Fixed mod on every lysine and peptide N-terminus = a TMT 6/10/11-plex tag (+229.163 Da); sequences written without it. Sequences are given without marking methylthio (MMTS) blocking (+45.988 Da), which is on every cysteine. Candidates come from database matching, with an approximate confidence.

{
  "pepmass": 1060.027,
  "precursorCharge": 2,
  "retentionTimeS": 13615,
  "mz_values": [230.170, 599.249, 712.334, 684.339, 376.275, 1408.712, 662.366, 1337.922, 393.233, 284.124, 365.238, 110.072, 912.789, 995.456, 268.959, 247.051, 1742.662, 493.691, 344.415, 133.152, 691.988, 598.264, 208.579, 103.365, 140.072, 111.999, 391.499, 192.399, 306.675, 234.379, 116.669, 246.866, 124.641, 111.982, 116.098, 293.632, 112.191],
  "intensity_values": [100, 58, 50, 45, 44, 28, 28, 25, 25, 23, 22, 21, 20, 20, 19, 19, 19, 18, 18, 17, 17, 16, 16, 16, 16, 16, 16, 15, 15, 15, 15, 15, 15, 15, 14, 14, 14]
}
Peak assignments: 376.275 [y1 +K], 662.366 [y4 +GND], 393.233 [b1 +Y], 599.249 [b3 +CG], 712.334 [b4 +L], 995.456 [b7 +PGE], 365.238 [a1], 684.339 [a4], 284.124 [int PGE], 230.170 [whole tag]
First choice: YCGLPGEYWLGNDK (90%)
Modifications: only the fixed ones | Formula: C91[13C]8H145N19[15N]2O26S2 | Share of listed intensity explained: 47% | Bonds covered: 6 of 13 | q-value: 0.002 | Source protein: Fibrinogen beta chain (FGB, G1T0W8) | Position in protein: 316-329 | Protein's organism: Oryctolagus cuniculus

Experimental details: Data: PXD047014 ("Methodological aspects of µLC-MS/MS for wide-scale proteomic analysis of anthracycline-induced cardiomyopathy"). The specimen is from Oryctolagus cuniculus. Experimental condition: strain: New Zealand White; material: left ventricular myocardium; tmt channels: daunorubicin-treated and saline control, 3 animals each. The digest was prepared with trypsin. How were the spectra acquired? On Q Exactive, using HCD.